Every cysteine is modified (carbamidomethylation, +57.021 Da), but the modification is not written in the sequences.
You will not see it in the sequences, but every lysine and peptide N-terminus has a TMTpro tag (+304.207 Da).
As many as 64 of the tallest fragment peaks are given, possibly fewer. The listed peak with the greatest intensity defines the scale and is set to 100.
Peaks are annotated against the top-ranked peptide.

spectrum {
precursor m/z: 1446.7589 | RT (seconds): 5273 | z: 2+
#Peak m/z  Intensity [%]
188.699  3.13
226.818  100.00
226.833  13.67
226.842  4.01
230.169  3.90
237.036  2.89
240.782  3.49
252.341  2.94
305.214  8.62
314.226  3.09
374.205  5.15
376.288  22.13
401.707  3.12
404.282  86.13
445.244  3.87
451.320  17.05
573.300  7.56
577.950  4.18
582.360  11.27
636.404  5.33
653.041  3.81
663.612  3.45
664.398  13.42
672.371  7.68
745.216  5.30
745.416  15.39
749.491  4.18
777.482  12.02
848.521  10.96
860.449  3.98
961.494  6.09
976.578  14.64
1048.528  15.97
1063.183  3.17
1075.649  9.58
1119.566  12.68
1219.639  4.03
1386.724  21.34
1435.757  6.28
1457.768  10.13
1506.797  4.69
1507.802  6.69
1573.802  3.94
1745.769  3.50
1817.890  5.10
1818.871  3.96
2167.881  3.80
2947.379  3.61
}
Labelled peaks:
451.320	y1
582.360	y2
745.416	y3
860.449	y4
961.494	y5
1048.528	y6
1119.566	y7
1386.724	y10
1457.768	y11
404.282	b1
664.398	b3
777.482	b4
848.521	b5
976.578	b6
1075.649	b7
1435.757	b10
1506.797	b11
376.288	a1
636.404	a3
749.491	a4
374.205	internal PYI
445.244	internal PYIA
573.300	internal PYIAQ
672.371	internal PYIAQV
305.214	whole tag
1507.802	b11 isotope
Top candidate: VPYIAQVMNDAPAVASTDYMK
P(correct): 99%
Runners-up: -
Modifications: only the fixed ones
Elemental formula: C117[13C]14H208N26[15N]4O38S2
Precursor mass error: -0.9 ppm
Cleavages seen: 15 of 20
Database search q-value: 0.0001
Measured neutral mass: 2891.503 Da

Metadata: Peptides were produced with trypsin as the protease. Spectra were acquired on Orbitrap Fusion Lumos.